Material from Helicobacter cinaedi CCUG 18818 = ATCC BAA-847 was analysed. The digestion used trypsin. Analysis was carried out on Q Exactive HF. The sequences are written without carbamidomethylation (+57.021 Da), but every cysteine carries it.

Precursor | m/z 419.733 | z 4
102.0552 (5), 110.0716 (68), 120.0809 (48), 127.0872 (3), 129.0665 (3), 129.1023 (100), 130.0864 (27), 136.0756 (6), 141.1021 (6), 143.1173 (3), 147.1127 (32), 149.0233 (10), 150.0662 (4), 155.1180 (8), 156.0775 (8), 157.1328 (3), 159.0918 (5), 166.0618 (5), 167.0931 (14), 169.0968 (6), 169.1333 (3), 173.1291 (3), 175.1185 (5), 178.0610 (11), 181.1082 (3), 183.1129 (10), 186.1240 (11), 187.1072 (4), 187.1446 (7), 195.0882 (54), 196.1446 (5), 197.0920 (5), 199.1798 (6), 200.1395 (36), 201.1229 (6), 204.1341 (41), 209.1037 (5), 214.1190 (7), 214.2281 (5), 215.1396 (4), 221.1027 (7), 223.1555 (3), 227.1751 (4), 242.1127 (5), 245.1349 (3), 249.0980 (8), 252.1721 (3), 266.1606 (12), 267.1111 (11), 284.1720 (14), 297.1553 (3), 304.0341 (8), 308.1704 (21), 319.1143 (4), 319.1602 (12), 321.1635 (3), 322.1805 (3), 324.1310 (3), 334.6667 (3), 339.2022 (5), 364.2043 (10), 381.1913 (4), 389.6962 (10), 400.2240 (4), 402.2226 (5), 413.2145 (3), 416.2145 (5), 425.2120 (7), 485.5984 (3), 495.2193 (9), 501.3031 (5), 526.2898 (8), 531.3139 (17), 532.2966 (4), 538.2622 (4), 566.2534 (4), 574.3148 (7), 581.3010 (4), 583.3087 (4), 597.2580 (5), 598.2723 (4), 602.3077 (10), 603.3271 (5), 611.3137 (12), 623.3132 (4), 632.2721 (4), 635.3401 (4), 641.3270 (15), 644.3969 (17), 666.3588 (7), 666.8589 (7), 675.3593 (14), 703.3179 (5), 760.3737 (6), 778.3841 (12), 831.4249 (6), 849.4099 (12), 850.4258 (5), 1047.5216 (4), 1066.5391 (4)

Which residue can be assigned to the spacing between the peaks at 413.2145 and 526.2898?
Delta = 113.0753; match: leucine or isoleucine (L/I) (residue mass 113.0841).

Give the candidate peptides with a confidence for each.
1) VNIKGTTIAHDIEHK	99%

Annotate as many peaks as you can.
{"102.0552": "E immonium", "110.0716": "H immonium", "129.1023": "y1-18", "130.0864": "y1-17", "147.1127": "y1", "186.1240": "a2", "197.0920": "b2-17", "214.1190": "b2", "266.1606": "y2-18", "284.1720": "y2", "321.1635": "y5^2", "324.1310": "int AHD", "389.6962": "y6^2", "413.2145": "y3", "416.2145": "y7-18^2", "425.2120": "y7^2", "495.2193": "int HDIE", "526.2898": "y4", "602.3077": "y11-18^2", "611.3137": "y11^2", "623.3132": "y5-18", "641.3270": "y5", "666.3588": "y12-18^2", "666.8589": "y12-17^2", "675.3593": "y12^2", "760.3737": "y6-18", "778.3841": "y6", "831.4249": "y7-18", "849.4099": "y7"}

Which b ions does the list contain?
b2.

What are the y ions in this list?
y1, y2, y3, y4, y5, y6, y7, y11 and y12.

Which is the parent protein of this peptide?
Small ribosomal subunit protein uS5 (rpsE, A0AAI8MLE8), residues 71 to 85.